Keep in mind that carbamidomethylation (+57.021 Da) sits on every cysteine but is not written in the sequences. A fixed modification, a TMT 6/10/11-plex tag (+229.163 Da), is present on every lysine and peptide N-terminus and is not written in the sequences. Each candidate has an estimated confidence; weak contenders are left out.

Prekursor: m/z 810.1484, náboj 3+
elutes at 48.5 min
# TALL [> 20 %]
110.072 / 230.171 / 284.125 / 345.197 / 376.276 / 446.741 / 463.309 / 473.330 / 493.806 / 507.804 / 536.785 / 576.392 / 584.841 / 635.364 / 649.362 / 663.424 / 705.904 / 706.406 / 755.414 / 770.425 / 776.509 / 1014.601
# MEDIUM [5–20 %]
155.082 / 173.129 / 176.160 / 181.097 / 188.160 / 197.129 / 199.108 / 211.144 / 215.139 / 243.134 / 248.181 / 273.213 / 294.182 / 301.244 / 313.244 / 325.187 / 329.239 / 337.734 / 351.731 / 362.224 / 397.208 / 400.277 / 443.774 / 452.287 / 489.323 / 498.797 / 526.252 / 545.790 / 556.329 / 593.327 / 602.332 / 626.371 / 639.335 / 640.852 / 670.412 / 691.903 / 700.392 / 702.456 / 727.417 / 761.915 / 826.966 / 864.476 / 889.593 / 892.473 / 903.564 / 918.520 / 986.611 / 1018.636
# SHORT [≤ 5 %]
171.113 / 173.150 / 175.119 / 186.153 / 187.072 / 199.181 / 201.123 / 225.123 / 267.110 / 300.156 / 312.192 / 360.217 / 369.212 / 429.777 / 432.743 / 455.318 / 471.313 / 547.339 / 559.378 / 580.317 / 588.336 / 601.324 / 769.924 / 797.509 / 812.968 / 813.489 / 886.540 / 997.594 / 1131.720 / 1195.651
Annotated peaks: 376.276 [y1], 463.309 [y2], 576.392 [y3], 663.424 [y4], 776.509 [y5], 889.593 [y6], 1018.636 [y7], 1131.720 [y8], 345.197 [b1], 702.456 [b2], 351.731 [b2²⁺], 886.540 [b4], 443.774 [b4²⁺], 1014.601 [b5], 507.804 [b5²⁺], 556.329 [b6²⁺], 584.841 [b7²⁺], 649.362 [b8²⁺], 705.904 [b9²⁺], 770.425 [b10²⁺], 826.966 [b11²⁺], 498.797 [b5-H2O²⁺], 640.852 [b8-NH3²⁺], 761.915 [b10-NH3²⁺], 918.520 [b13-NH3²⁺], 986.611 [a5], 155.082 [int(PG)], 173.129 [int(LS-CO)], 187.072 [int(GE)], 201.123 [int(LS)], 215.139 [int(EL-CO)], 225.123 [int(EL-H2O)], 243.134 [int(EL)], 284.125 [int(PGE)], 300.156 [int(GEL)], 397.208 [int(PGEL)], 455.318 [int(KP)], 526.252 [int(PGELE)], 639.335 [int(PGELEI)], 670.412 [int(KPSQ)], 230.171 [intact tag], 706.406 [b9²⁺ isotope]
Hits:
1) DKPSQPGELEILSISK, confident
Formula: C100[13C]12H189N22[15N]3O33; Error: +1.7 ppm; Share of listed intensity explained: 67%; Protein: Titin (Ttn, A2ASS6); Location: 32218-32233; Residues the ladder does not order: P3-S4

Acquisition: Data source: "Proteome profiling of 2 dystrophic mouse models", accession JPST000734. The sample comes from Mus musculus. Sample conditions: strain: C57BL/6 background; material: tibialis anterior muscle; health: mixed: healthy and Duchenne muscular dystrophy models; time: 80 weeks of age; multiplexed genotypes: wild type, mdx, mdx52 (3 mice each); fraction: IEF fraction 59. Enzymatic digestion was performed using trypsin. MS2 spectra: HCD, acquired on Q Exactive.